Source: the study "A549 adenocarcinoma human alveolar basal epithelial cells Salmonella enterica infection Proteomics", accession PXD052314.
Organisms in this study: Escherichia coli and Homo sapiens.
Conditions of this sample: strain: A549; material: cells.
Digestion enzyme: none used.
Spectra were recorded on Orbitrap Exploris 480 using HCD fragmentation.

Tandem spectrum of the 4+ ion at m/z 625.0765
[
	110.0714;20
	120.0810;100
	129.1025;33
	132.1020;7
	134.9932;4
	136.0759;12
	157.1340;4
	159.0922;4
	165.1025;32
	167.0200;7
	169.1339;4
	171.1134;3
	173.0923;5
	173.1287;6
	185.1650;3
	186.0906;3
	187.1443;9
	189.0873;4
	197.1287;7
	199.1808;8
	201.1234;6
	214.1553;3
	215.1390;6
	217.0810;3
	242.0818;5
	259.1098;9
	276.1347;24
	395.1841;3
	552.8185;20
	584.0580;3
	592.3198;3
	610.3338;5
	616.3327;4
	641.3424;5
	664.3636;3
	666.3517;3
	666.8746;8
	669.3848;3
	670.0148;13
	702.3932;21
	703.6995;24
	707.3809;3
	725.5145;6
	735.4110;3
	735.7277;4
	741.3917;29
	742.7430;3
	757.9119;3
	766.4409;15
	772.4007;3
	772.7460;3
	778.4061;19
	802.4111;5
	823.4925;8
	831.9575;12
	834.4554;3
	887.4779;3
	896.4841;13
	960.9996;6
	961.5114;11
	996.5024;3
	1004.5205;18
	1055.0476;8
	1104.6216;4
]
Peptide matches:
1) FQLTSEEMKAIDGLNRNVRYL [very strong, 99%]
Mods: none
Elemental formula: C109H177N31O34S
Monoisotopic mass: 2496.2795 Da
Matched intensity: 60%
Backbone bonds with an ion: 12 of 20
Measured neutral mass: 2496.277 Da
Order not fixed by the main ion series: F1-Q2, G13-Y20
Ions assigned:
132.1020,y1
1104.6216,y9
552.8185,y9++
610.3338,y10++
666.8746,y11++
702.3932,y12++
766.4409,y13++
831.9575,y14++
896.4841,y15++
960.9996,y16++
1004.5205,y17++
670.0148,y17+++
1055.0476,y18++
703.6995,y18+++
741.3917,y19+++
276.1347,b2
887.4779,y15-H2O++
259.1098,b2-NH3
171.1134,internal GL
187.1443,internal LT-CO
189.0873,internal TS
197.1287,internal LT-H2O
215.1390,internal LT
217.0810,internal SE
120.0810,immonium F
136.0759,immonium Y